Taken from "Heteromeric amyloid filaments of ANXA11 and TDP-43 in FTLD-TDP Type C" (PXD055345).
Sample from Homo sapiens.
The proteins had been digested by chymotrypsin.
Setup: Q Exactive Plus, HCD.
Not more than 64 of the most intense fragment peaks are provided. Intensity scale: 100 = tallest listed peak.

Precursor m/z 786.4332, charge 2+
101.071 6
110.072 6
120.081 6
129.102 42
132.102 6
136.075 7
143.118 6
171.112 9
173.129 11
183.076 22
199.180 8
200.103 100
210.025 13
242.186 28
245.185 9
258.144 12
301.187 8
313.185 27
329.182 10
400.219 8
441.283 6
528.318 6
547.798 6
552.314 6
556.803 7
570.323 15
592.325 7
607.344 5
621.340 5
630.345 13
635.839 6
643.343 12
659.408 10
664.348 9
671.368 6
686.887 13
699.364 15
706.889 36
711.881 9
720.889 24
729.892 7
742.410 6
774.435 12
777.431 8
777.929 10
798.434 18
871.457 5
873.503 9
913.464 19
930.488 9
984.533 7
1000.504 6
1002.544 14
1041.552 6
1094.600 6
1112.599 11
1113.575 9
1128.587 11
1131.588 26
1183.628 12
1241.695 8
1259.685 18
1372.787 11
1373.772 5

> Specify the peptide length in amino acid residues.
15 amino acid residues.

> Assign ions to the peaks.
101.071 = immonium Q, 132.102 = y(1)+, 143.118 = int GL-CO, 171.112 = int GL, 183.076 = b(2)-NH3+, 200.103 = b(2)+, 242.186 = int LK, 245.185 = y(2)+, 258.144 = int KE, 313.185 = b(3)+, 329.182 = int ASGL, 441.283 = b(4)+, 547.798 = b(10)-H2O++, 552.314 = b(5)-H2O+, 556.803 = b(10)++, 570.323 = b(5)+, 592.325 = b(11)++, 621.340 = y(12)-H2O++, 630.345 = y(12)++, 635.839 = b(12)++, 659.408 = y(7)+, 664.348 = b(13)++, 671.368 = a(6)+, 686.887 = y(13)++, 699.364 = b(6)+, 711.881 = b(14)-H2O++, 720.889 = b(14)++, 742.410 = y(14)-NH3++, 774.435 = y(8)+, 777.431 = precursor-H2O++, 777.929 = precursor-NH3++, 798.434 = b(7)+, 873.503 = y(9)+, 913.464 = b(8)+, 984.533 = y(10)-H2O+, 1002.544 = y(10)+, 1041.552 = b(9)+, 1112.599 = b(10)+, 1113.575 = y(11)-H2O+, 1131.588 = y(11)+, 1183.628 = b(11)+, 1259.685 = y(12)+

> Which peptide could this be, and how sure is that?
AQLKEEVDKAASGLL, probability 0.99

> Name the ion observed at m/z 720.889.
m/z 720.889 is b(14)++: the first 14 residues (AQLKEEVDKAASGL), charge 2+.